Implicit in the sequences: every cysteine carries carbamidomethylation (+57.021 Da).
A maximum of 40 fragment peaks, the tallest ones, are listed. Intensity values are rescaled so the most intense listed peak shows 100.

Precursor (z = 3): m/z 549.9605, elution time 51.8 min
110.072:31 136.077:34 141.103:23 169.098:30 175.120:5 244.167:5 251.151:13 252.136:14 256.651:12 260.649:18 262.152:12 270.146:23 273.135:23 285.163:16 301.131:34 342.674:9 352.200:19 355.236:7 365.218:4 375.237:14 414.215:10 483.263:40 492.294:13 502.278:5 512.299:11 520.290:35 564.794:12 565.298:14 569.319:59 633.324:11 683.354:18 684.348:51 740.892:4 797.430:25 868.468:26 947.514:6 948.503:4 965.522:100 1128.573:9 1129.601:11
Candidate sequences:
1) PATIHYPALDGHLSR 99%
Modifications: none
Monoisotopic mass: 1646.8529 Da
Precursor error: +4.1 ppm
Explained intensity: 96%
From protein: Synaptobrevin homolog YKT6 (YKT6, O15498)
Species: Homo sapiens
Fragment annotation: 965.52: y9 | 569.32: y5 | 684.35: y6 | 483.26: y9(2+) | 520.29: b5 | 301.13: int(HY) | 136.08: imm(Y) | 110.07: imm(H) | 169.10: b2 | 868.47: y8 | 797.43: y7 | 273.14: int(HY-CO) | 141.10: a2 | 270.15: b3 | 352.20: int(TIH) | 260.65: b5(2+) | 683.35: b6 | 285.16: y5(2+) | 565.30: y10(2+) M+1 | 252.14: b3-H2O | 375.24: y3 | 492.29: a5 | 251.15: int(IH) | 262.15: y2 | 564.79: y10(2+) | 256.65: y4(2+) | 512.30: y4 | 633.32: y11(2+) | 414.22: int(IHY) | 342.67: y6(2+) | 947.51: y9-H2O | 175.12: y1 | 502.28: b5-H2O | 948.50: y9-NH3 | 365.22: b4-H2O

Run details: Organism(s): Homo sapiens. MS2 fragmentation method: HCD.